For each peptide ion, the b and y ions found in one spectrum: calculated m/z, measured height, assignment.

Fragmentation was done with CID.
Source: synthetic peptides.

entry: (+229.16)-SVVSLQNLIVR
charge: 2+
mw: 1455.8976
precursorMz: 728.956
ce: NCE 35
productMz: [274.187,317.202,371.732,387.271,416.271,428.274,471.790,500.355,515.339,521.324,570.859,602.371,614.398,742.457,843.514,855.541,942.573,957.557,1041.641,1070.641,1140.710,1183.725,1282.793]
abundance: [6,50,5,13,74,10,13,32,63,13,18,58,52,35,45,48,100,52,97,55,40,34,68]
assignment: ["y2","b1","y6²⁺","y3","b2","y7²⁺","y8²⁺","y4","b3","y9²⁺","y10²⁺","b4","y5","y6","b6","y7","y8","b7","y9","b8","y10","b9","b10"]

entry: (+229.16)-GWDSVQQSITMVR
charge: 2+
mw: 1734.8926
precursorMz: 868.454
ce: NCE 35
productMz: [287.192,405.228,473.271,506.276,531.292,574.808,588.298,619.360,632.322,675.330,706.392,725.361,774.398,834.450,902.457,962.509,1030.516,1061.577,1117.548,1148.609,1230.632,1263.636,1331.679,1449.715,1462.720,1561.788]
abundance: [3,1,13,6,2,2,89,4,2,12,9,2,20,14,13,12,10,6,8,100,8,13,4,4,4,12]
assignment: ["b1","y3","b2","y4","y9²⁺","y10²⁺","b3","y5","y11²⁺","b4","y6","y12²⁺","b5","y7","b6","y8","b7","y9","b8","y10","b9","y11","b10","y12","b11","b12"]

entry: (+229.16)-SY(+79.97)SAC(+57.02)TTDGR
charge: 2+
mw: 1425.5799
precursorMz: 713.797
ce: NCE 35
productMz: [232.140,317.202,347.167,390.669,434.185,448.215,549.263,555.700,560.232,647.264,718.301,780.331,867.362,878.332,979.379,1080.427,1110.392,1195.454,1252.475]
abundance: [50,3,6,1,1,6,14,5,6,20,6,4,6,14,3,3,3,100,7]
assignment: ["y2","b1","y3","y7²⁺","y8²⁺","y4","y5","y9²⁺","b2","b3","b4","y7","y8","b5","b6","b7","y9","b8","b9"]

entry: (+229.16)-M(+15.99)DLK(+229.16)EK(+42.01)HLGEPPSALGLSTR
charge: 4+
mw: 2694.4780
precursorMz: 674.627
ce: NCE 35
productMz: [363.199,377.206,451.259,466.932,476.283,481.791,492.233,499.785,504.627,523.634,533.304,546.312,566.648,578.644,598.999,605.317,631.365,646.388,649.359,660.361,684.040,699.894,717.425,721.734,735.425,740.741,756.436,778.436,784.947,802.941,804.457,807.447,841.129,849.468,897.995,901.510,998.563,1025.556,1127.605,1184.627]
abundance: [3,1,6,19,2,2,3,100,14,13,14,11,71,2,31,9,12,9,4,4,5,14,5,8,7,7,5,2,9,8,7,1,3,61,2,17,30,2,1,8]
assignment: ["y3","b1","y9²⁺","b7³⁺","y4","b4²⁺","b2","y10²⁺","b8³⁺","b9³⁺","y5","b5²⁺","b10³⁺","y16³⁺","b11³⁺","b3","b6²⁺","y6","y13²⁺","b13³⁺","b14³⁺","b7²⁺","y7","b15³⁺","y18³⁺","b16³⁺","b8²⁺","b17³⁺","b9²⁺","y15²⁺","y8","b18³⁺","b19³⁺","b10²⁺","b11²⁺","y9","y10","b14²⁺","y11","y12"]

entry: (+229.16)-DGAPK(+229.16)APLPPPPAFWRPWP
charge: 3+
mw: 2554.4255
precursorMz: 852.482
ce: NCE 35
productMz: [345.197,402.219,444.729,464.287,473.256,499.805,528.774,548.332,555.304,570.308,577.301,604.874,625.827,653.400,674.353,701.927,730.896,741.383,750.453,779.422,798.979,814.940,834.498,888.452,908.032,927.566,959.489,998.604,1001.072,1042.096,1056.541,1077.614,1079.122,1095.656,1106.125,1153.594,1208.740,1220.688,1250.647,1347.700,1557.837]
abundance: [4,2,2,7,5,32,3,5,1,1,21,100,16,13,42,4,2,1,3,2,4,9,9,2,3,3,2,4,1,10,10,1,3,1,6,14,23,1,17,49,5]
assignment: ["b1","b2","y6²⁺","b5²⁺","b3","b6²⁺","y8²⁺","b7²⁺","y4","b4","y9²⁺","b8²⁺","y10²⁺","b9²⁺","y11²⁺","b10²⁺","y12²⁺","y5","b11²⁺","y13²⁺","b12²⁺","y14²⁺","b13²⁺","y6","b14²⁺","b5","y7","b6","b15²⁺","y16²⁺","y8","y17²⁺","b16²⁺","b7","y18²⁺","y9","b8","b18²⁺","y10","y11","y13"]

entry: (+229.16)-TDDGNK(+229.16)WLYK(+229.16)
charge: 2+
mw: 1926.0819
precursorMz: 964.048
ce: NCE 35
productMz: [331.218,376.276,446.245,539.339,561.272,598.384,638.340,652.423,655.405,683.916,694.882,732.336,741.429,776.414,798.943,838.502,1089.594,1195.760,1275.673,1366.825,1388.757,1481.852,1551.821,1596.879]
abundance: [5,35,10,16,53,3,5,11,2,100,10,10,72,21,6,10,14,6,9,54,15,10,13,3]
assignment: ["b1","y1","b2","y2","b3","y5²⁺","b7²⁺","y3","y6²⁺","y7²⁺","b8²⁺","b5","y8²⁺","b9²⁺","y9²⁺","y4","b6","y5","b7","y7","b8","y8","b9","y9"]

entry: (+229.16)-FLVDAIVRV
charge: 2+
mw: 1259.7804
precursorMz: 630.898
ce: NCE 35
productMz: [274.187,373.256,377.239,486.340,490.323,557.377,572.358,589.391,672.404,704.418,771.472,775.455,884.556,888.539,987.608]
abundance: [1,1,12,2,12,91,19,9,8,100,9,17,14,18,8]
assignment: ["y2","y3","b1","y4","b2","y5","b8²⁺","b3","y6","b4","y7","b5","y8","b6","b7"]

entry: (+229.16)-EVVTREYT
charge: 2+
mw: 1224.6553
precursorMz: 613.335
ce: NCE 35
productMz: [283.129,359.213,407.753,458.281,472.274,553.806,557.350,568.273,658.397,669.320,768.389,867.457,943.541,1106.604]
abundance: [5,36,51,79,82,100,56,8,26,13,26,51,3,3]
assignment: ["y2","b1","b5²⁺","b2","b6²⁺","b7²⁺","b3","y4","b4","y5","y6","y7","b6","b7"]

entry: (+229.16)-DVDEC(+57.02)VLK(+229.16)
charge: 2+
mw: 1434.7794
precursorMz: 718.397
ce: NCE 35
productMz: [345.197,376.276,444.266,489.360,559.292,588.428,688.335,877.501,992.528,1060.518]
abundance: [81,29,29,5,100,14,10,29,19,10]
assignment: ["b1","y1","b2","y2","b3","y3","b4","y5","y6","b7"]

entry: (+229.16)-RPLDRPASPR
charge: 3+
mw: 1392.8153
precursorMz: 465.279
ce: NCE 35
productMz: [175.119,264.150,272.172,298.708,342.201,356.221,359.204,386.271,399.714,430.241,434.272,456.257,483.324,504.783,518.317,527.294,561.833,596.408,610.359,683.395,711.435]
abundance: [15,5,10,1,100,49,2,20,5,14,44,63,30,53,19,54,34,5,19,11,39]
assignment: ["y1","y5²⁺","y2","b3²⁺","y6²⁺","b4²⁺","y3","b1","y7²⁺","y4","b5²⁺","y8²⁺","b2","y9²⁺","b7²⁺","y5","b8²⁺","b3","b9²⁺","y6","b4"]

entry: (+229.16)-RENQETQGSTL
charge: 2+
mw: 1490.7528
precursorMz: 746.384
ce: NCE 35
productMz: [233.150,386.271,443.733,494.256,505.262,515.314,558.286,586.797,606.309,629.357,630.312,680.836,757.415,863.411,886.458,977.453,987.506,1115.564,1172.586,1259.618,1360.665]
abundance: [4,11,16,9,4,12,74,44,9,15,92,100,11,2,37,4,15,15,9,8,1]
assignment: ["y2","b1","b5²⁺","b6²⁺","y5","b2","b7²⁺","b8²⁺","y6","b3","b9²⁺","b10²⁺","b4","y8","b5","y9","b6","b7","b8","b9","b10"]

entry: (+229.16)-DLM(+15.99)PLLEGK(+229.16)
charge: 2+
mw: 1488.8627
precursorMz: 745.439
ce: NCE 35
productMz: [345.197,376.276,433.297,443.284,458.281,562.340,605.317,675.424,702.369,788.508,815.453,885.561,928.538,1032.596,1057.580,1114.602,1145.680]
abundance: [34,13,70,1,30,29,73,16,5,6,10,100,16,17,40,9,10]
assignment: ["b1","y1","y2","y6²⁺","b2","y3","b3","y4","b4","y5","b5","y6","b6","y7","b7","b8","y8"]